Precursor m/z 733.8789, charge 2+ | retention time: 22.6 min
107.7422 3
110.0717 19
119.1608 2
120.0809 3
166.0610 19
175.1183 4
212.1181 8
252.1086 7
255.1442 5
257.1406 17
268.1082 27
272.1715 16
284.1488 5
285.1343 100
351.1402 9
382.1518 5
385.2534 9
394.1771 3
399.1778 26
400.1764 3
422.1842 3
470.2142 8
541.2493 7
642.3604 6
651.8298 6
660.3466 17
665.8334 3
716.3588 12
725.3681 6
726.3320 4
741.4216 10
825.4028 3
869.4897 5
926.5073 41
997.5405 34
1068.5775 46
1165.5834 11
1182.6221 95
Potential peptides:
1. FHNAAGQVQELPR (near certain, 99%)
PTMs: none
Monoisotopic mass: 1465.7426 Da
Precursor error: +0.4 ppm
Matched intensity: 84%
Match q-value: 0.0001
Protein match: LTD domain-containing protein (ASPBRDRAFT_61553, A0A1L9V2F2)
Position in protein: 293-305
Organism: Aspergillus brasiliensis
Order not shown by the fragments: Q9-E10
Annotated peaks: 285.1343 is b2; 1182.6221 is y11; 1068.5775 is y10; 926.5073 is y8; 997.5405 is y9; 399.1778 is b3; 110.0717 is Imm-H; 257.1406 is a2; 660.3466 is y12^2+; 272.1715 is y2; 1165.5834 is y11-17; 741.4216 is y6; 385.2534 is y3; 470.2142 is b4; 541.2493 is b5; 252.1086 is int. HN; 725.3681 is precursor-17^2+; 642.3604 is y5; 651.8298 is y12-17^2+; 382.1518 is b3-17; 255.1442 is y2-17; 869.4897 is y7; 175.1183 is y1; 726.3320 is b7; 825.4028 is b8; 120.0809 is Imm-F

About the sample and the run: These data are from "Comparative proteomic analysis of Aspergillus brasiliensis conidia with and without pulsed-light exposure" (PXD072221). The sample under study is from Aspergillus brasiliensis CBS 101740. Conditions of this sample: strain: CBS 101740; material: conidia; treatment: pulsed light; dose: 1.24 J/cm2. The protease used was trypsin. The data come from Q Exactive HF.